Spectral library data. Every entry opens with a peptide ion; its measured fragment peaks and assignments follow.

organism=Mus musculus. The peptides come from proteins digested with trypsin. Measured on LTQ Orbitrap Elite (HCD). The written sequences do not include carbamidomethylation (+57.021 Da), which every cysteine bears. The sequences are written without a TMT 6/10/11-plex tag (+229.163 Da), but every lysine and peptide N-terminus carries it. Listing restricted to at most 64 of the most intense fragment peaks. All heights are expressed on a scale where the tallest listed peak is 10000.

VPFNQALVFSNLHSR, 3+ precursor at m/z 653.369
<peaks>
101.071  2637 (Imm-Q)
110.071  4412 (Imm-H)
112.076  419
120.081  2366 (Imm-F)
132.077  637
158.093  424 (y_1-NH3)
175.119  1680 (y_1)
185.166  443
199.652  907
213.650  2620
217.135  432
225.101  474 (internal HS)
226.083  528
230.171  4451 (cleaved tag)
243.109  688 (internal NQ)
245.127  690 (y_2-NH3)
248.181  1296
262.151  1017 (y_2)
273.189  564
301.244  2209 (a_1)
328.237  658
329.239  10000 (b_1)
344.206  1685
349.148  674 (internal FSN)
352.718  697
359.173  1128 (internal PFN)
365.197  401 (internal NLH)
367.231  485
376.279  546
382.182  1597 (y_3-NH3)
399.209  1052 (y_3)
408.235  642
426.294  582 (b_2)
443.756  561
480.318  467
487.236  478
495.278  539
512.300  584 (y_4)
545.367  900 (a_3)
571.301  443
572.360  432
573.360  6670 (b_3)
609.316  576 (y_5-NH3)
626.336  915 (y_5)
639.865  402
659.407  864 (a_4)
687.406  4521 (b_4)
696.339  773 (y_6-NH3)
713.370  2837 (y_6)
787.474  438
788.474  451
798.442  459 (b_5-NH3)
815.464  1744 (b_5)
841.484  422
843.417  869 (y_7-NH3)
858.514  473
860.438  4727 (y_7)
869.479  539 (b_6-NH3)
886.505  1897 (b_6)
942.481  622 (y_8-NH3)
959.509  3096 (y_8)
999.591  513 (b_7)
1072.591  1718 (y_9)
1143.635  717 (y_10)
</peaks>
Est. probability: 0.99

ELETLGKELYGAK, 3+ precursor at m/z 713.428
<peaks>
110.071  6893
112.076  1999
120.081  1665
136.076  759 (Imm-Y)
159.134  1199
175.156  407
176.161  948
186.152  448
188.160  1476
230.171  10000 (cleaved tag)
248.181  573
280.221  490
331.218  1589 (a_1)
341.113  867
359.214  1912 (b_1)
376.276  1491 (y_1)
429.304  523 (y_2-H2O)
447.315  486 (y_2)
451.252  500
472.299  840 (b_2)
489.808  1020
490.302  668
504.335  950 (y_3)
505.783  566
519.782  797
529.314  413
560.324  604
566.342  420
573.343  443 (a_3)
601.339  938 (b_3)
603.861  998
631.364  690
653.381  768
662.402  422 (y_8^2)
666.400  411
667.399  942 (y_4)
679.900  902 (b_8^2)
702.386  1065 (b_4)
703.400  507
736.442  401 (b_9^2)
745.410  1068
762.433  1531
763.445  497 (y_5-NH3)
769.471  446 (y_10^2)
775.276  555
780.478  800 (y_5)
820.471  455
821.481  491
851.773  411
872.484  422 (b_6)
873.499  540 (b_12-NH3^2)
874.342  532
901.493  1451
909.519  496 (y_6)
978.590  457
979.611  445
987.423  1182
990.582  970
991.083  1653
1100.519  678
1132.665  398
1206.715  704
1822.005  529
1825.024  425
</peaks>
Est. probability: 0.99

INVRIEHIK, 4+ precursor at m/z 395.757
<peaks>
102.055  396 (Imm-E)
110.071  9912 (Imm-H)
112.087  369 (Imm-R-NH3)
115.087  336
136.076  310
157.135  221
158.134  207
175.119  809
188.160  221
218.151  201
221.104  416
223.156  227
225.170  187
230.171  3746 (cleaved tag)
239.151  187
247.197  264
248.181  970
267.109  201 (internal EH)
303.225  202
313.714  290 (y_3^2)
315.260  654 (a_1)
319.703  241
331.257  285
342.741  278
343.255  1255 (b_1)
349.220  219
355.225  719
356.738  2848 (b_4^2)
359.249  206 (y_1-NH3)
360.284  207
363.199  189
375.274  390
376.276  10000 (y_1)
386.260  393
399.281  594
412.788  1022
455.807  498
457.298  1325 (b_2)
463.301  188
463.804  5206
476.281  189
477.303  334
477.801  5859 (b_6^2)
489.361  2863 (y_2)
515.823  231
523.824  247
524.332  279
528.375  186 (a_3)
532.333  3050
546.331  1365 (b_7^2)
556.367  503 (b_3)
573.393  337
619.384  325 (y_8^2)
695.442  629 (b_4-NH3)
768.475  324
771.481  228
796.466  195
799.483  224
808.528  211 (b_5-NH3)
905.534  314
908.543  215
909.546  245
937.559  262
954.594  350 (b_6)
</peaks>
Est. probability: 0.99

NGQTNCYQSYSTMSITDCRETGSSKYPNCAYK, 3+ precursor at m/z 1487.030
<peaks>
136.076  772 (Imm-Y)
156.123  594
157.134  309
158.130  308
159.133  464
173.150  424
175.156  523
176.160  717
186.153  474
188.160  1083
229.168  352
230.171  10000 (cleaved tag)
247.197  346
275.081  240 (internal NC)
316.219  990 (a_1)
344.214  2352 (b_1)
372.136  239 (internal PNC)
373.240  378 (a_2)
376.276  1944 (y_1)
401.235  1407 (b_2)
418.263  480
501.299  1690 (a_3)
529.295  2317 (b_3)
539.340  1479 (y_2)
586.315  264
602.346  591 (a_4)
610.378  766 (y_3)
630.343  1186 (b_4)
647.362  232
716.390  321 (a_5)
727.359  301 (b_5-NH3)
744.386  1419 (b_5)
761.401  244
770.408  762 (y_4)
813.402  231
824.370  230
876.421  951 (a_6)
884.458  320 (y_5)
904.417  1274 (b_6)
981.506  3069 (y_6)
1022.467  262
1039.485  781 (a_7)
1067.483  784 (b_7)
1131.548  302
1132.069  310
1140.071  1016 (y_15^2)
1144.564  769 (y_7)
1167.547  460 (a_8)
1178.516  237 (b_8-NH3)
1195.542  957 (b_8)
1264.557  209 (b_9-H2O)
1265.541  259 (b_9-NH3)
1270.638  241
1282.566  595 (b_9)
1417.627  208
1428.634  242
1445.646  390 (b_10)
1481.693  276
1532.675  334 (b_11)
1533.653  216
1589.776  221
1633.737  300
1644.792  251
1965.865  224
</peaks>
Est. probability: 0.99

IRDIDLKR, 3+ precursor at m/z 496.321
<peaks>
110.071  707
112.087  1644 (Imm-R-NH3)
115.087  752
116.071  943
155.127  981
157.134  1041
158.093  1036 (y_1-NH3)
159.134  1732
173.150  810
175.119  10000 (y_1)
175.156  781
176.160  1191
188.160  764
230.171  7664 (cleaved tag)
271.703  940
307.695  2107 (b_3^2)
315.259  1181 (a_1)
323.234  9530 (y_3^2)
343.255  1334 (b_1)
386.262  1340
421.751  3346 (b_5^2)
437.290  5066 (y_5^2)
444.287  1527
457.334  891
471.356  831
476.310  2323
482.321  1715
482.648  875
487.339  1194
488.335  959
489.345  1104
490.322  912 (precursor-H2O^3)
490.646  7005 (precursor-NH3^3)
491.308  1686
499.355  992 (b_2)
515.351  1739 (y_2-NH3)
542.402  1292
586.863  720
587.865  820
597.357  4129 (b_3-NH3)
614.383  2330 (b_3)
620.883  811
628.437  1065 (y_3-NH3)
634.902  1051
635.399  1267
642.923  803
644.406  746
645.478  861
647.891  894
648.395  1414
656.404  4422
656.904  5143
664.916  2806
665.416  4445
665.917  4591
743.461  922 (y_4-NH3)
770.509  1036
825.467  3279 (b_5-NH3)
842.494  4653 (b_5)
955.578  694 (b_6)
972.596  828
1153.679  854
1155.677  956
1157.670  699
</peaks>
Est. probability: 0.99